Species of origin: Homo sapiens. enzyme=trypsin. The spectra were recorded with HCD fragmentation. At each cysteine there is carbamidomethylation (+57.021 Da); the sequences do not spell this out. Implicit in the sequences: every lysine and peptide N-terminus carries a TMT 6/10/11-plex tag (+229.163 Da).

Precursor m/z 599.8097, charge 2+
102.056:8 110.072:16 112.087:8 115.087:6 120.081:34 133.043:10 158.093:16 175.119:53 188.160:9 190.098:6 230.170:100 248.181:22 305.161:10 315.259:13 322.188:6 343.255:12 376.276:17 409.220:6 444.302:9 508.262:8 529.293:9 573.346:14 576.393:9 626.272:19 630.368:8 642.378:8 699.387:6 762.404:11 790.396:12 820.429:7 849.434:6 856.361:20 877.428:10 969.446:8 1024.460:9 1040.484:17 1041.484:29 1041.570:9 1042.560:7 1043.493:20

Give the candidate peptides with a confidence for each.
{"LTEGCSFR": "99%"}

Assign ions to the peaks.
imm(E) (102.056) | imm(R-NH3) (112.087) | imm(F) (120.081) | imm(C(cam)) (133.043) | y1-NH3+ (158.093) | y1+ (175.119) | whole tag (230.170) | y2-NH3+ (305.161) | a1+ (315.259) | y2+ (322.188) | b1+ (343.255) | y3+ (409.220) | b2+ (444.302) | b3+ (573.346) | y5+ (626.272) | b4+ (630.368) | a5+ (762.404) | b5+ (790.396) | a6+ (849.434) | y7+ (856.361) | b6+ (877.428)

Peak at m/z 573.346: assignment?
At m/z 573.346 the ion is b3+, which denotes the first 3 residues (LTE), charge 1+.

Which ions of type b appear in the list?
b1, b2, b3, b4, b5 and b6.

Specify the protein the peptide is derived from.
Small ribosomal subunit protein eS27 (RPS27, P42677), residues 73 to 80; it is shared, with other genes numbering 1.

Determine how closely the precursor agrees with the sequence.
The m/z calculates to 599.8080, so the error is +2.8 ppm.